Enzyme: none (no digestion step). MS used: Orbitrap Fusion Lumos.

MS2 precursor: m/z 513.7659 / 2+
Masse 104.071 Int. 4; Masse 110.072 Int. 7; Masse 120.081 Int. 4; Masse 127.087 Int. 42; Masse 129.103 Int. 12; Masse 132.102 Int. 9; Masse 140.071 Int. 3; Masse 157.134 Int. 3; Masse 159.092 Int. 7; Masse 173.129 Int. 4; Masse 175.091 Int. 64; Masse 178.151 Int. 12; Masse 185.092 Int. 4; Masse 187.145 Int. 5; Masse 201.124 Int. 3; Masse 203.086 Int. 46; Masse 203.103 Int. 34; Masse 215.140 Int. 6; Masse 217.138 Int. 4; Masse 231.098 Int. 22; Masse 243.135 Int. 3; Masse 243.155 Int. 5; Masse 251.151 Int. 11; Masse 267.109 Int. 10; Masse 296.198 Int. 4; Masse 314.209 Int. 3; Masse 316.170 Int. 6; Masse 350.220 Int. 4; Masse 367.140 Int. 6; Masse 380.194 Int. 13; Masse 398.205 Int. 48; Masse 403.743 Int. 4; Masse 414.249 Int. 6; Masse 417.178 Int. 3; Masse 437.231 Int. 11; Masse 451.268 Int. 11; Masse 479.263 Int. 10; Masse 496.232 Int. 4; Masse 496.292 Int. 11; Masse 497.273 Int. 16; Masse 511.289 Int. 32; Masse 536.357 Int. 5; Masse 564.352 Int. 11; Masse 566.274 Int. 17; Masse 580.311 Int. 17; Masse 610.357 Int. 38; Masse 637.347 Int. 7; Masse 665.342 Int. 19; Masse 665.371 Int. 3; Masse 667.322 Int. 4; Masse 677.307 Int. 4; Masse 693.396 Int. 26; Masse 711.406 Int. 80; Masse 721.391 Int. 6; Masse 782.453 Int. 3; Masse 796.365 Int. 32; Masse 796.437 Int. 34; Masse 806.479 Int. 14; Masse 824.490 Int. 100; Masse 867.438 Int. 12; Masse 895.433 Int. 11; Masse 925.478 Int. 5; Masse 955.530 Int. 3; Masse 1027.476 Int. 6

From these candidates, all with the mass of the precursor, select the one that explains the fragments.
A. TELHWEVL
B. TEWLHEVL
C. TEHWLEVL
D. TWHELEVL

The answer is B. b and y ions that find a matching peak: 7 for A, 10 for B, 7 for C and 5 for D.

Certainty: confident
Fragment ions:
* 132.102 = y1
* 497.273 = y4
* 610.357 = y5
* 796.437 = y6
* 925.478 = y7
* 231.098 = b2
* 417.178 = b3
* 667.322 = b5
* 796.365 = b6
* 895.433 = b7
* 479.263 = y4-H2O
* 203.103 = a2
* 867.438 = a7
* 380.194 = int. LHE
* 437.231 = int. WLH
* 566.274 = int. EWLH
* 110.072 = immonium H
* 159.092 = immonium W
Probably co-isolated: AMLTVLHEI (2+, m/z 513.79): b2 203.086, b3 316.170, y3 398.205, y4 511.289, y6 711.406, y7 824.490, y8 955.530